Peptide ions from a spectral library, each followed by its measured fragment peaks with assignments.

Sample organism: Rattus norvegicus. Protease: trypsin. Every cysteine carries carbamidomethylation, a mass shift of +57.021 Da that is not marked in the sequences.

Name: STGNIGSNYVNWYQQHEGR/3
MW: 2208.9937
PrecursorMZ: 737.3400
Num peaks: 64
110.0717 19 immonium H
116.0710 95
127.0505 19 int(GS-H2O)
130.0654 14
136.0759 80 immonium Y
143.0817 60
145.0611 10 int(GS)
155.0453 12
157.0610 9
159.0768 8 int(TG)
159.0918 42 immonium W
161.0922 61 a2
171.0766 50 b2-H2O
172.0719 42 int(GN)
175.1192 20 y1
183.1133 11
189.0872 84 b2
200.1396 21 int(NI-CO)
202.0825 24 int(SN)
228.0981 49 b3-H2O
228.1347 9 int(NI)
232.1407 60 y2
235.1442 12
240.1344 14
241.0933 9 int(GSN-H2O)
250.1187 23 int(NY-CO)
259.1039 30 int(GSN)
267.1083 8 int(HE)
273.1194 18 int(TGN)
273.1348 12 int(NW-CO)
278.1137 12 int(NY)
285.1563 8 int(GNI)
297.1199 11
301.1301 10 int(NW)
315.1302 28
332.1567 11 a4
342.1413 20 b4-H2O
343.1251 17 b4-NH3
360.1518 48 b4
361.1832 32 y3
365.1454 12 int(SNY)
377.1432 10
377.1821 14 int(NYV)
394.1722 29
422.1670 22 int(GSNY)
428.2152 17
445.2408 11 a5
456.2092 10 b5-NH3
473.2358 16 b5
476.2147 13
498.2428 52 y4
608.2916 9 y5-H2O
609.2751 24 y9^2
626.3013 35 y5
754.3597 54 y6
860.8765 9 y14-NH3^2
869.8904 9
900.3967 8 y7-NH3
917.4229 80 y7
1103.5016 44 y8
1200.5200 14 y9-NH3
1217.5458 100 y9
1316.6168 29 y10
1479.6787 9 y11
Conf.: confident, 99%

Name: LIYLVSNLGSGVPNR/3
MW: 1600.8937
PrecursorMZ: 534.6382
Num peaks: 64
102.0551 9
107.0490 10
110.0713 29
114.0661 6
116.0706 7
120.0806 24
129.1020 25
130.0860 7
131.0489 16
136.0753 76 immonium Y
147.1124 7
150.0543 7
155.0810 12
158.0918 7 y1-NH3
161.0227 7
163.0749 6
173.0915 11
175.1185 40 y1
178.0493 20
179.0332 8
184.0711 9 int(SN-H2O)
185.1642 11 int(LV-CO)
187.1435 6
193.6106 13 y3^2
199.1799 100 a2
200.1386 7
202.0816 18 int(SN)
212.1022 15 int(PN)
213.1590 9 int(LV)
221.1278 7
226.1178 10
227.1747 49 b2
229.1286 8
249.1589 51 int(IY-CO)
253.0834 6
272.1344 14 y2-NH3
273.1537 7
277.1538 43 int(IY)
281.0799 25
289.1611 8 y2
297.1547 7 int(SNL-H2O)
299.0904 84
301.1500 7 int(VSN)
315.1646 5 int(SNL)
326.1818 6
345.2162 6
352.1606 9
369.1870 47 y3-NH3
376.2218 8 int(YLV)
386.2133 99 y3
390.2373 36 b3
446.1429 8
475.3259 5 a4
485.2821 9 y4
503.3213 10 b4
542.3024 36 y5
616.3289 8
629.3340 31 y6
668.3449 13 y7-H2O
686.3551 72 y7
738.3039 6
799.4385 7 y8
982.5021 7 y10-H2O
1000.5126 13 y10
Conf.: confident, 99%